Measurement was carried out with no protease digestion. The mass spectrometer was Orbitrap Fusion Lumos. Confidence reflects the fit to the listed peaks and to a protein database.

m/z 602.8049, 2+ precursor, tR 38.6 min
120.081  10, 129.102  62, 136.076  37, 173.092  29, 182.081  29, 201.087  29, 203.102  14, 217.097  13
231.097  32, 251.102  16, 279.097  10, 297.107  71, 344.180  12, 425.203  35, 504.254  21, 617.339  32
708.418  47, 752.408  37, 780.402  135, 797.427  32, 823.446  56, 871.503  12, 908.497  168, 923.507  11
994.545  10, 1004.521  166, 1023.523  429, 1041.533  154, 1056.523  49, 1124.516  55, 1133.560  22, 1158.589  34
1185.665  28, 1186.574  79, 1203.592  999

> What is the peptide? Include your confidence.
AEFRIYKDY [confident]

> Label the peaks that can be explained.
182.081 [y1], 297.107 [y2], 425.203 [y3], 1004.521 [y7], 1133.560 [y8], 201.087 [b2], 504.254 [b4], 617.339 [b5], 780.402 [b6], 908.497 [b7], 1023.523 [b8], 279.097 [y2-H2O], 173.092 [a2], 752.408 [a6], 120.081 [imm(F)], 136.076 [imm(Y)]

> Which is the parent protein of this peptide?
Bone morphogenetic protein 7 (BMP7, P18075), residues 172 to 180.

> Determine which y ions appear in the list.
y1, y2, y3, y7 and y8.